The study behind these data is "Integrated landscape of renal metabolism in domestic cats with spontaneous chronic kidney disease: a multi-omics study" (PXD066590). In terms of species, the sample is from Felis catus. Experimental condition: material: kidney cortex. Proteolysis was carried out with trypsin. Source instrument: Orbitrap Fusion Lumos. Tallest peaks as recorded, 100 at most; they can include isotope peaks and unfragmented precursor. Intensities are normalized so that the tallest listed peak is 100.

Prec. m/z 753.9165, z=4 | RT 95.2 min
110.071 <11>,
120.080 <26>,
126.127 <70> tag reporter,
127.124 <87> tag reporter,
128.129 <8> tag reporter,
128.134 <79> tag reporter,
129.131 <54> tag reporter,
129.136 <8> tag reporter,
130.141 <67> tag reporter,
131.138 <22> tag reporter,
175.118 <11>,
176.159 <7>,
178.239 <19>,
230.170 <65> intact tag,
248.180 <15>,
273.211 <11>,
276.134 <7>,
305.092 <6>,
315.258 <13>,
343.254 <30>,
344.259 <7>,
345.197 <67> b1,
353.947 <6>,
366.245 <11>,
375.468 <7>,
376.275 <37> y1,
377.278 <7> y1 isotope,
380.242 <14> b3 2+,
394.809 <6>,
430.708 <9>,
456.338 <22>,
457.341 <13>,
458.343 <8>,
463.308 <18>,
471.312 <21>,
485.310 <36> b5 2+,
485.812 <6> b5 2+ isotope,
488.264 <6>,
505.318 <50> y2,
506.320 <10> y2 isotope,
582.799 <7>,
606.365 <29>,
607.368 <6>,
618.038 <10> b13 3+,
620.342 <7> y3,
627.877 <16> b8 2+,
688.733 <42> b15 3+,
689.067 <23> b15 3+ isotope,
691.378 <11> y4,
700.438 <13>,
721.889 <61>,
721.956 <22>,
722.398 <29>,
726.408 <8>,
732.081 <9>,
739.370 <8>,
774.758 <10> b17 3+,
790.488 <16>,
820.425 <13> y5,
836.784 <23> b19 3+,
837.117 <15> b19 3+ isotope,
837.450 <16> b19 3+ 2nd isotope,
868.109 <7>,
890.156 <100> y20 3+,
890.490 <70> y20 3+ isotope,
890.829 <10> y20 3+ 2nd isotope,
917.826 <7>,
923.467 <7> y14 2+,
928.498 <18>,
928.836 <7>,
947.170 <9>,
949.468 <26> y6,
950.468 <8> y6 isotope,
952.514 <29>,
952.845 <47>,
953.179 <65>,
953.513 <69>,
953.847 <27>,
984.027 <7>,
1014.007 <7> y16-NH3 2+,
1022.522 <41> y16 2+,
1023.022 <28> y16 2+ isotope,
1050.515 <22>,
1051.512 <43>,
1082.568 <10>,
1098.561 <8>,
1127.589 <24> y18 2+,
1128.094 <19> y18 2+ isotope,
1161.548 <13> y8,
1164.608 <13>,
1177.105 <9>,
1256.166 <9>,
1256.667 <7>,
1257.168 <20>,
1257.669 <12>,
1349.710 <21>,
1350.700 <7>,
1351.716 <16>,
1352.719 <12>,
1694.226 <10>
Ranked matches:
1. (tmt)-N(deam)GK(tmt)PLPTSLQSLRPDEEADEK(tmt): near certain, 99%
Formula: C122[13C]12H221N30[15N]3O44
Monoisotopic mass: 3011.6384 Da
Bond coverage: 12 of 20
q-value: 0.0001
Protein's organism: Felis catus
Neutral mass: 3011.637 Da
Order not shown by the fragments: G2-K3, P4-L5, P6-T7, L9-R13, P14-D15